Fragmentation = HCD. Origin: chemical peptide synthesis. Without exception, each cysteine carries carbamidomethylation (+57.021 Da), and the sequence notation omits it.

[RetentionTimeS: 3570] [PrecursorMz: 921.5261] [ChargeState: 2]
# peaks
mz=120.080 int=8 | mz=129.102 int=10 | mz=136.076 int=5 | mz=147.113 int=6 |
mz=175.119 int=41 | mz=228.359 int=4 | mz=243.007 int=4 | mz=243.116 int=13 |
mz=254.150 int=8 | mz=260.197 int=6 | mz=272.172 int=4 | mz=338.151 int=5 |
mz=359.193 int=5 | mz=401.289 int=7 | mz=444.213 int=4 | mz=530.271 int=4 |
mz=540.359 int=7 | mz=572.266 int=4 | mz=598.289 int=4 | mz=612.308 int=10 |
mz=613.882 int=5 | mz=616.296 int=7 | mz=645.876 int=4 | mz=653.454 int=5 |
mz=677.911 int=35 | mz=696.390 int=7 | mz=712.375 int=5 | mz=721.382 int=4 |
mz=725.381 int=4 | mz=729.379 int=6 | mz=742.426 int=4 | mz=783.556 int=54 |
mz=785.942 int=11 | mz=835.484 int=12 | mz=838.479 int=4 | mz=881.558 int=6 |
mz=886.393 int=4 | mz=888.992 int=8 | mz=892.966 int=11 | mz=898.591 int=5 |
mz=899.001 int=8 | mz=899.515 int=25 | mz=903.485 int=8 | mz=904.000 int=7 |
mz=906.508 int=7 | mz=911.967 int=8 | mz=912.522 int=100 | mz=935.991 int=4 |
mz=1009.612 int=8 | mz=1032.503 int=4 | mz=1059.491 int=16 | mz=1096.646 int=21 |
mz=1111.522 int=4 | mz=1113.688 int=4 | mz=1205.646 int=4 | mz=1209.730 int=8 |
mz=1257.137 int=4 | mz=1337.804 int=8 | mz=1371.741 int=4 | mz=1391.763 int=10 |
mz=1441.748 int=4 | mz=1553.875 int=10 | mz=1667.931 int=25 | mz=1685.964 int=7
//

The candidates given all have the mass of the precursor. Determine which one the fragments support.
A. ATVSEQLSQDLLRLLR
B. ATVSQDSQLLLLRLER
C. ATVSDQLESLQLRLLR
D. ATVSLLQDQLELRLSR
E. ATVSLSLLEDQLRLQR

A. Matched fragment ions of the b and y series: 17 for A, 6 for B, 9 for C, 6 for D and 6 for E.

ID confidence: confident, 99%
Explained peaks: 175.119 (y1+), 254.150 (b3-H2O+), 359.193 (b4+), 401.289 (y3+), 540.359 (y4-NH3+), 598.289 (b6-H2O+), 613.882 (y10++), 616.296 (b6+), 653.454 (y5-NH3+), 677.911 (y11++), 712.375 (b13-H2O++), 721.382 (b13++), 729.379 (b7+), 742.426 (y12++), 783.556 (y6+), 785.942 (y13++), 835.484 (y14++), 881.558 (y7-NH3+), 898.591 (y7+), 912.522 (p-H2O++), 1009.612 (y8-NH3+), 1059.491 (b10+), 1096.646 (y9-NH3+), 1113.688 (y9+), 1209.730 (y10-NH3+), 1337.804 (y11-NH3+), 1441.748 (b13+), 1553.875 (y13-NH3+), 1667.931 (b15+)